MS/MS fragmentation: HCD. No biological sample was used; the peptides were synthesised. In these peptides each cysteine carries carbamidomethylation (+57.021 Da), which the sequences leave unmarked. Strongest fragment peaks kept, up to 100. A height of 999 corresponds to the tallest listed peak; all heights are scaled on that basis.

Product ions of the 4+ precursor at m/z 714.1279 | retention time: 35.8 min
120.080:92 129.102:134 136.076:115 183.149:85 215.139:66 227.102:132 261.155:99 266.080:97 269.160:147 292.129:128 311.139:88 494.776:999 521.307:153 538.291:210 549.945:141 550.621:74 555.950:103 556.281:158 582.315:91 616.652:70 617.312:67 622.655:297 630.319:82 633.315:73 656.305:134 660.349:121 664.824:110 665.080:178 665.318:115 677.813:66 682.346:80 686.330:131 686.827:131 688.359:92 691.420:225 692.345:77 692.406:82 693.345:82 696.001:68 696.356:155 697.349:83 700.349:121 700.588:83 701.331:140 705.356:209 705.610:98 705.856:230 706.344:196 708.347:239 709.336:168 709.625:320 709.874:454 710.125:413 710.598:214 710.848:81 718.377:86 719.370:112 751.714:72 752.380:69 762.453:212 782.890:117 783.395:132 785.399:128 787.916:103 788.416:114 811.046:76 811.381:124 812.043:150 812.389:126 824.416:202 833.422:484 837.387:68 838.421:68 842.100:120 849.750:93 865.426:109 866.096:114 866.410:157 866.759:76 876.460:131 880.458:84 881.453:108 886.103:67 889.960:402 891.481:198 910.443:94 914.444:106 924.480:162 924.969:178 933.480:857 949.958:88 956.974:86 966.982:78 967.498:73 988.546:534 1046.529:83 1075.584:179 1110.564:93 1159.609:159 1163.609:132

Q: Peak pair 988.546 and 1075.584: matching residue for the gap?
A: Difference 87.038, in line with serine (S) (residue mass 87.032).

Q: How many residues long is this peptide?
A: Its length is 26 residues.

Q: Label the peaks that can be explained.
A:
mz,ion
261.155,y2
521.307,y4
691.420,y6
762.453,y7
891.481,y8
988.546,y9
494.776,y9++
1075.584,y10
538.291,y10++
660.349,y18+++
292.129,b2
782.890,b14++
833.422,b15++
555.950,b15+++
889.960,b16++
933.480,b17++
622.655,b17+++
1046.529,b19++
1110.564,b21++
129.102,y1-H2O
824.416,b15-H2O++
881.453,b16-NH3++
924.480,b17-H2O++
924.969,b17-NH3++
709.625,precursor-H2O++++
709.874,precursor-NH3++++
215.139,int. TL
227.102,int. PE
120.080,imm. F
136.076,imm. Y
556.281,b15+++ 13C
710.125,precursor-NH3++++ 13C
783.395,b14++ 13C

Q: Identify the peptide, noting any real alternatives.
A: YQGTVKPTFRNGSQTLSPEAGIFINK
Assignment confidence: 0.99
Alternatives: none

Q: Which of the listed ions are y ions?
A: y2, y4, y6, y7, y8, y9, y10 and y18.

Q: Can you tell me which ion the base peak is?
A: The ion observed at m/z 494.776 is y9++. It represents the last 9 residues (PEAGIFINK), charge 2+.

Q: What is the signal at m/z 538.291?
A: The peak at m/z 538.291 is assigned to y10++, which represents the last 10 residues (SPEAGIFINK), charge 2+.